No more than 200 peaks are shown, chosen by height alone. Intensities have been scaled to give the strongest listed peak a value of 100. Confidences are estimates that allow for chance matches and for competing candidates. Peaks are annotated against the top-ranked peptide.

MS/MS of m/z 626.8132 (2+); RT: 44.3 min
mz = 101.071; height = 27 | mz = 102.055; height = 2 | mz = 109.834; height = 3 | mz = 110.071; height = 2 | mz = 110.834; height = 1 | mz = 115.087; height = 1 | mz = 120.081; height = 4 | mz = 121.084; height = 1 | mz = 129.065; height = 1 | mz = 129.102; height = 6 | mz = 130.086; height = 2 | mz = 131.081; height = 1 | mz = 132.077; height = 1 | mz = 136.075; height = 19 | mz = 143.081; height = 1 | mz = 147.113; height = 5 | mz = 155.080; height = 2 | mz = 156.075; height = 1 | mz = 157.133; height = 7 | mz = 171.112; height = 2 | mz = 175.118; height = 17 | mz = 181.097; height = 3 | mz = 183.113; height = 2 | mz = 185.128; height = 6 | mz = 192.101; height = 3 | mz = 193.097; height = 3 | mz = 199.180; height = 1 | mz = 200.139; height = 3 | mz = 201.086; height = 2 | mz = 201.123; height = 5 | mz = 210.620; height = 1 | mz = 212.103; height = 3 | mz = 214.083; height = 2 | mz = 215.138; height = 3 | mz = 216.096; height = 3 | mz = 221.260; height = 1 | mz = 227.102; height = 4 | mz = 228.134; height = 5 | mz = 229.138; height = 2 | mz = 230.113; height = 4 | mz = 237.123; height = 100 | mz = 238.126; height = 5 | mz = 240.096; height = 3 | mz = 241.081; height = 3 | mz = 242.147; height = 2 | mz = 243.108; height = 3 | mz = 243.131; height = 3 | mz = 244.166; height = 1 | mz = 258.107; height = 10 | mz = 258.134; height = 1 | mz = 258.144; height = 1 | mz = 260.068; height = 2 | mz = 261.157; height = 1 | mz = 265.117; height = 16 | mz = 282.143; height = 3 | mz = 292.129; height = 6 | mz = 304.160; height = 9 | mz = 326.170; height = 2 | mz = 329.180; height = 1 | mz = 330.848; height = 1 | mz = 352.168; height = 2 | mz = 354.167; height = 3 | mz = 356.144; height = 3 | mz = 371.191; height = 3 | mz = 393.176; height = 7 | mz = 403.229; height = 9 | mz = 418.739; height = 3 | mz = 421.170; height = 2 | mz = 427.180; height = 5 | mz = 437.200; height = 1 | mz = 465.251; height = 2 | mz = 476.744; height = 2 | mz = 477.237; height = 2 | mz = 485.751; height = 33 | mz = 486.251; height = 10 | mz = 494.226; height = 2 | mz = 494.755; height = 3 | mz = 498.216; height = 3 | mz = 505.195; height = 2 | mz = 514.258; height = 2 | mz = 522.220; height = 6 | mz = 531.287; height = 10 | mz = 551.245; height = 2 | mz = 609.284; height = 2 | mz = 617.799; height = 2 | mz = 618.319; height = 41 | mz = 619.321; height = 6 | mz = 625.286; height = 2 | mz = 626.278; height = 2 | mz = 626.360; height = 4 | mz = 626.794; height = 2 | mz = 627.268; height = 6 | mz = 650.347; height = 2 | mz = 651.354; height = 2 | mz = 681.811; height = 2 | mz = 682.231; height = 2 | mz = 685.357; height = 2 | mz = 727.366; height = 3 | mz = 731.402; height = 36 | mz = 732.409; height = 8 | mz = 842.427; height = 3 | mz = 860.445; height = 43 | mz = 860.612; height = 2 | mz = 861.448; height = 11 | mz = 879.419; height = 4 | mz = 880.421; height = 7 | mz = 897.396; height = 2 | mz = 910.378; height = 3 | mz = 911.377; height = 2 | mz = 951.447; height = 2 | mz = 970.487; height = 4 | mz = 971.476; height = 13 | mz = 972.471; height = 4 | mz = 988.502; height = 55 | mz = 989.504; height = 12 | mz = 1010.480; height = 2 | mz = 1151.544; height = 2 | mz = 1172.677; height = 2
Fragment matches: 175.118 -> y1 +R; 304.160 -> y2 +E; 403.229 -> y3 +V; 531.287 -> y4 +Q; 618.319 -> y5 +S; 731.402 -> y6 +L; 860.445 -> y7 +E; 988.502 -> y8 +Q; 494.755 -> y8++; 265.117 -> b2 +TY; 393.176 -> b3 +Q; 522.220 -> b4 +E; 514.258 -> y4-NH3; 842.427 -> y7-H2O; 970.487 -> y8-H2O; 971.476 -> y8-NH3; 485.751 -> y8-H2O++; 505.195 -> b4-NH3; 237.123 -> a2; 494.226 -> a4; 617.799 -> p-H2O++; 183.113 -> int LS-H2O; 200.139 -> int QV-CO; 201.123 -> int LS; 215.138 -> int EL-CO; 216.096 -> int SQ; 228.134 -> int QV; 230.113 -> int QE-CO; 240.096 -> int QE-H2O; 243.131 -> int EL; 258.107 -> int QE; 292.129 -> int YQ; 329.180 -> int LSQ; 371.191 -> int QEL; 421.170 -> int YQE; 101.071 -> imm Q; 102.055 -> imm E; 136.075 -> imm Y; 238.126 -> a2 isotope; 486.251 -> y8-H2O++ isotope; 619.321 -> y5 isotope; 732.409 -> y6 isotope; 861.448 -> y7 isotope; 972.471 -> y8-NH3 isotope; 989.504 -> y8 isotope
Possible identities:
#1 TYQELSQVER (99%)
Mods: none; Monoisotopic mass: 1251.6095 Da; Precursor error: +1.8 ppm; Cleavages seen: 8 of 9; Residues the ladder does not order: T1-Y2

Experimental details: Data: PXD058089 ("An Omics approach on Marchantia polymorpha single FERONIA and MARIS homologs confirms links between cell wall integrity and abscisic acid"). The sample was obtained from Marchantia polymorpha. Sample conditions: run type: fraction series; material: thallus with rhizoids; pooled conditions: Tak-1, Tak-2, Mpfer-1, Mpmri-1; extract: strong cation exchange fractionation; fraction: SCX fraction 5. The digestion used trypsin. The measurements used Q Exactive Plus as the mass spectrometer and HCD for fragmentation.